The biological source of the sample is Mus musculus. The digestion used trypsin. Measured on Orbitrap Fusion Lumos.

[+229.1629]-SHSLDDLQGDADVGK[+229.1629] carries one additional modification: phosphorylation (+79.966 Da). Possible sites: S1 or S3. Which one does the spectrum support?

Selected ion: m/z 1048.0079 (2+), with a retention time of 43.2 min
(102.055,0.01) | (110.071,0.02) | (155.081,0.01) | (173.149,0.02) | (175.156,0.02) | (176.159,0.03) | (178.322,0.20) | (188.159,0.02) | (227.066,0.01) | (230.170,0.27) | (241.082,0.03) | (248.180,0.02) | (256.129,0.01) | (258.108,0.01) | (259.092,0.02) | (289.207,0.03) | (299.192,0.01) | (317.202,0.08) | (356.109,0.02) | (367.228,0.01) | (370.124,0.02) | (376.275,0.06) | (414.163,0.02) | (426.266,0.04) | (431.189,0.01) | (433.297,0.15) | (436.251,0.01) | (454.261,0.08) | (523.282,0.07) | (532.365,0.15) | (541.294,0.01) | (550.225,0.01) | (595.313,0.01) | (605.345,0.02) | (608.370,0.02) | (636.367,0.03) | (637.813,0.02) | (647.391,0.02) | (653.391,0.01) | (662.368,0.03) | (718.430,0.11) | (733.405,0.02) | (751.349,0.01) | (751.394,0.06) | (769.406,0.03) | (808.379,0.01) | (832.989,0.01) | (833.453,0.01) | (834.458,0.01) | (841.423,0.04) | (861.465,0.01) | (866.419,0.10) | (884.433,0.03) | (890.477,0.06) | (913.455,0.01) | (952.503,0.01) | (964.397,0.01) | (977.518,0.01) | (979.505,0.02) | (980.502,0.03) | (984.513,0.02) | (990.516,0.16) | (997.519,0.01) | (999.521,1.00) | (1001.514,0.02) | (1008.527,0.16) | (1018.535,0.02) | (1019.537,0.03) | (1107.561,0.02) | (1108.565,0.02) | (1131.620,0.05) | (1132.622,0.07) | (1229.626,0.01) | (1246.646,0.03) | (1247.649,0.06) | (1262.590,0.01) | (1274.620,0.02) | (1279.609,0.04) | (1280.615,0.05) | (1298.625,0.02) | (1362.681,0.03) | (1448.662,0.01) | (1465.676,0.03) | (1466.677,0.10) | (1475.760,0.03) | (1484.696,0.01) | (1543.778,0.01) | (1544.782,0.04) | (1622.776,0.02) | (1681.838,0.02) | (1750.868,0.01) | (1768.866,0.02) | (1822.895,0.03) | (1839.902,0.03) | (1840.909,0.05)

The answer is S3, corresponding to [+229.1629]-SHS[+79.9663]LDDLQGDADVGK[+229.1629]. Looking at b(1) at 317.202 and b(2) at 454.261, the match is with S3, not with S1.

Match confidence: confident
Annotation:
110.071 → imm(H)
230.170 → whole tag
289.207 → a(1)
317.202 → b(1)
376.275 → y(1)
426.266 → a(2)
433.297 → y(2)
436.251 → b(2)-H2O
454.261 → b(2)
523.282 → b(3)-H3PO4
532.365 → y(3)
636.367 → b(4)-H3PO4
647.391 → y(4)
718.430 → y(5)
751.394 → b(5)-H3PO4
833.453 → y(6)
866.419 → b(6)-H3PO4
890.477 → y(7)
964.397 → b(6)
979.505 → b(7)-H3PO4
1001.514 → y(8)-NH3
1018.535 → y(8)
1107.561 → b(8)-H3PO4
1108.565 → b(8)-H3PO4 isotope
1131.620 → y(9)
1132.622 → y(9) isotope
1229.626 → y(10)-NH3
1246.646 → y(10)
1279.609 → b(10)-H3PO4
1280.615 → b(10)-H3PO4 isotope
1465.676 → b(12)-H3PO4
1543.778 → y(13)-H3PO4